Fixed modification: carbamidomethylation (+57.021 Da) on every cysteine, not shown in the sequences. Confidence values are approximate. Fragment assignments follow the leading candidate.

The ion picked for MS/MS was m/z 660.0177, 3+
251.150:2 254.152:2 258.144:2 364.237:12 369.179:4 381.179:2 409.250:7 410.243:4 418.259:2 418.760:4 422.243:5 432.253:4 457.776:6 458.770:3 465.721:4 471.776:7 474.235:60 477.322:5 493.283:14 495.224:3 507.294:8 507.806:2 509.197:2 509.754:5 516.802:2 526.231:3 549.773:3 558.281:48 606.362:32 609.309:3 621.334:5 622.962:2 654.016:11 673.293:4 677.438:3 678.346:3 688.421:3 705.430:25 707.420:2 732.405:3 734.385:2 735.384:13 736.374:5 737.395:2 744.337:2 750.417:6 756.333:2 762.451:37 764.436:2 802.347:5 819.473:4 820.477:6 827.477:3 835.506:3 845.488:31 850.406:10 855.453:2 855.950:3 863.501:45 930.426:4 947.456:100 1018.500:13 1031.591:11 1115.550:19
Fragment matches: 947.456 (y8); 474.235 (y8++); 558.281 (y10++); 863.501 (b8); 762.451 (b7); 606.362 (b5); 845.488 (b8-H2O); 705.430 (b6); 1115.550 (y10); 493.283 (y4); 1018.500 (y9); 735.384 (y6); 364.237 (b3); 654.016 (precursor-H2O+++); 1031.591 (b10); 850.406 (y7); 507.294 (b10-H2O++); 471.776 (b9-H2O++); 509.754 (y9++); 477.322 (b4); 621.334 (y5); 422.243 (y3); 930.426 (y8-NH3); 465.721 (y8-NH3++); 673.293 (internal PDNQAF); 432.253 (b8++); 526.231 (internal PDNQA); 678.346 (y13-NH3++); 855.950 (y16-NH3++); 549.773 (y10-NH3++); 835.506 (a8); 495.224 (internal PAPDN); 677.438 (a6); 258.144 (y2-NH3); 251.150 (b2); 855.453 (y16-H2O++); 381.179 (internal PAPD); 734.385 (b14-H2O++)
Candidate sequences: {"LHIIEVGTPAPDNQAFQK": 0.65, "LHILEVGTPAPDNQAFQK": 0.35}
The sequence fits with Ile and with Leu.
Observed mass: 1977.031 Da

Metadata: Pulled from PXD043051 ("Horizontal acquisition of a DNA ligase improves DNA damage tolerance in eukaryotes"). The origin of the sample is Adineta vaga. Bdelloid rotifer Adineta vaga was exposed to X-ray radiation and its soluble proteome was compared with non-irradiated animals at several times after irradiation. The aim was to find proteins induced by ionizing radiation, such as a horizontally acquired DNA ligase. The sample: material: whole animal soluble protein extract. Enzyme: trypsin. The spectra were recorded on timsTOF Pro.